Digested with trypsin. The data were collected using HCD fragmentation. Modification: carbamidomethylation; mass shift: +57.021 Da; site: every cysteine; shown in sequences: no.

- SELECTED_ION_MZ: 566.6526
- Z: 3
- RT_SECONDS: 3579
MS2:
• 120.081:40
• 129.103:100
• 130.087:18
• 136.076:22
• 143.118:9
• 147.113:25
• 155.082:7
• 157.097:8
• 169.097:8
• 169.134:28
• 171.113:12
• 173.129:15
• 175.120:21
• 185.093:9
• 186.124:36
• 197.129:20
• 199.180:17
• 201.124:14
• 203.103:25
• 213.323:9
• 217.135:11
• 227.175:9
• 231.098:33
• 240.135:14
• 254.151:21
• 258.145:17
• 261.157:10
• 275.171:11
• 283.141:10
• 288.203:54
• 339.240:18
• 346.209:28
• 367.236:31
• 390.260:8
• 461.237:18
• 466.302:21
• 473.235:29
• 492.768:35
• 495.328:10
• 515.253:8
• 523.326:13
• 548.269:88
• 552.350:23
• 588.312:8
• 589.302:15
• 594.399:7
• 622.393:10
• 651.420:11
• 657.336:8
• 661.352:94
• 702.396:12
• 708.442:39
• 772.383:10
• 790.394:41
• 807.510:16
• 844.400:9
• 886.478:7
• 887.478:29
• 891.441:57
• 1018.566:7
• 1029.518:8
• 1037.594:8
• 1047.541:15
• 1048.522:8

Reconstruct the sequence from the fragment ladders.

Precursor m/z 566.6526 at 3+ works out to 1696.936 Da neutral mass.

y ions: C-terminus first, starting mass water plus a proton (19.018):
y1 147.113: +128.095 = K
y2 275.171: +128.058 = Q
y3 346.209: +71.038 = A
y4 461.237: +115.028 = D
y5 548.269: +87.032 = S
y6 661.352: +113.083 = L/I
y7 790.394: +129.042 = E
y8 891.441: +101.047 = T
y? 1047.541: +156.100 = a gap (could be R, or G + V, in either order)
What remains between the final y ion and the whole peptide (MH+)? 650.40 = an unread stretch

b series from the N-terminal end, starting value H+ (1.007):
b2 186.124: +185.117 = a gap (could be G + K, in either order)
b? 552.350: +366.226 = an unread stretch
b? 651.420: +99.070 = V
b? 708.442: +57.022 = G
b? 807.510: +99.068 = V
b? 1037.594: +230.084 = a gap (could be E + T, in either order)

Reading, N- to C-terminus: <185.117><366.226>VGVTELSDAQK (unresolved stretches are given as masses). Any L could be I.

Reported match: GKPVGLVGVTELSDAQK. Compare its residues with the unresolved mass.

Gap 185.117 -> GK (185.116)
Gap 366.226 -> PVGL (366.227)
Total: 1696.936 Da calculated, 1696.936 Da from the precursor.

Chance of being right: 99%
Ions assigned: 147.11 y1+, 275.17 y2+, 346.21 y3+, 461.24 y4+, 548.27 y5+, 661.35 y6+, 790.39 y7+, 891.44 y8+, 1047.54 y10+, 186.12 b2+, 552.35 b6+, 651.42 b7+, 708.44 b8+, 807.51 b9+, 1037.59 b11+, 129.10 y1-H2O+, 130.09 y1-NH3+, 258.15 y2-NH3+, 772.38 y7-H2O+, 1029.52 y10-H2O+, 169.10 b2-NH3+, 143.12 GL-CO internal, 157.10 VG internal, 169.13 PV-CO internal, 171.11 GL internal, 173.13 VT-CO internal, 197.13 PV internal, 201.12 VT internal, 203.10 TE-CO internal, 231.10 TE internal, 254.15 PVG internal, 367.24 PVGL internal, 466.30 PVGLV internal, 523.33 PVGLVG internal